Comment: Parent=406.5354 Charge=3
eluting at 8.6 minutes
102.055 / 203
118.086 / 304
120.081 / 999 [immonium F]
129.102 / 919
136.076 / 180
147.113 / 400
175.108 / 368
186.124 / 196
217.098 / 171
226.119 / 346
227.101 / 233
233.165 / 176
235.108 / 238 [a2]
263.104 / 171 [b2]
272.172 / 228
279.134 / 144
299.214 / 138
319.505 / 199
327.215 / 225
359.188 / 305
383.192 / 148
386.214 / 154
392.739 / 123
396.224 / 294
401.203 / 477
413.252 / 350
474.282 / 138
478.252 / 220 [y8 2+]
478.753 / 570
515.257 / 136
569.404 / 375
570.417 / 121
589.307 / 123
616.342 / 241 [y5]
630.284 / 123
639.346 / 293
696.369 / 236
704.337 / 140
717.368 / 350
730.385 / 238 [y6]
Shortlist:
1) FDPQNPTKDR - fairly confident
Calculated monoisotopic mass: 1216.5836 Da; Error: +0.6 ppm; Share of listed intensity explained: 19%; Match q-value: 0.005; Measured neutral mass: 1216.584 Da

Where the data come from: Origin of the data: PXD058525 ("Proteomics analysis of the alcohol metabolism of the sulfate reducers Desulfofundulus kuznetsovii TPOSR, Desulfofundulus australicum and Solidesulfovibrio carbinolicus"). The sample: organism: Desulfofundulus kuznetsovii; strain: TPOSR; material: cells; genotype: wild type; treatment: electron donor: butanol; dose: 5 mM; medium: sulfate basal medium with cobalt and vitamin B12; time: mid-exponential phase; setting: 55 °C. Peptides were produced with trypsin as the protease. Mass spectrometer: Orbitrap Exploris 480. Fragmentation method: HCD.